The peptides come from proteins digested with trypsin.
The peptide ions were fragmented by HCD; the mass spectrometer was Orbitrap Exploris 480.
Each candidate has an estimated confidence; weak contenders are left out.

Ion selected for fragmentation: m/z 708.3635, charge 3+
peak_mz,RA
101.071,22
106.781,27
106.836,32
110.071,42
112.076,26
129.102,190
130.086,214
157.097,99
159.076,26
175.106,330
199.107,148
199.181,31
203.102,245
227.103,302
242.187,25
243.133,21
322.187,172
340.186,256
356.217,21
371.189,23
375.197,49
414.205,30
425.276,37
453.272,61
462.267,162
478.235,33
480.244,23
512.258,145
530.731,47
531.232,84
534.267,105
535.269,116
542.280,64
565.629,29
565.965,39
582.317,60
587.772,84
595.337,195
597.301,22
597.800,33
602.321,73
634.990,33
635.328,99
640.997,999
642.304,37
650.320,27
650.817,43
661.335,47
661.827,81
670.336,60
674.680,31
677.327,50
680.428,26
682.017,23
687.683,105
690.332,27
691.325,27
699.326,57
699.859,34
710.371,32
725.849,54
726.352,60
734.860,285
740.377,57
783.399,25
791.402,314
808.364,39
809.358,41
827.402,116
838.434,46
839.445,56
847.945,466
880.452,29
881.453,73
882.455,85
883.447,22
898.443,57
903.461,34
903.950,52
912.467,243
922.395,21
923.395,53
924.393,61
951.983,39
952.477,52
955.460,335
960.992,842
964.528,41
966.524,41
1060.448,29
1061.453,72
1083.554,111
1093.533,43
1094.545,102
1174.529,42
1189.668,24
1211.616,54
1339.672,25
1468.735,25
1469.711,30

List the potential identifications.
{"TTPELIEQQKGASVEHAER": "near certain, 99%"}

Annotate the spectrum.
375.197 (y3), 512.258 (y4), 740.377 (y6), 827.402 (y7), 414.205 (y7^2+), 898.443 (y8), 955.460 (y9), 478.235 (y9^2+), 1083.554 (y10), 1211.616 (y11), 1339.672 (y12), 670.336 (y12^2+), 734.860 (y13^2+), 791.402 (y14^2+), 847.945 (y15^2+), 960.992 (y17^2+), 640.997 (y17^3+), 674.680 (y18^3+), 203.102 (b2), 542.280 (b5), 912.467 (b8), 597.301 (y11-18^2+), 597.800 (y11-17^2+), 661.335 (y12-18^2+), 661.827 (y12-17^2+), 725.849 (y13-18^2+), 726.352 (y13-17^2+), 903.461 (y16-18^2+), 903.950 (y16-17^2+), 951.983 (y17-18^2+), 952.477 (y17-17^2+), 175.106 (a2), 159.076 (internal-AS), 199.107 (internal-TP), 227.103 (internal-PE), 243.133 (internal-EL), 340.186 (internal-PEL), 356.217 (internal-ELI), 453.272 (internal-PELI), 582.317 (internal-PELIE), 710.371 (internal-PELIEQ), 101.071 (imm. Q), 110.071 (imm. H)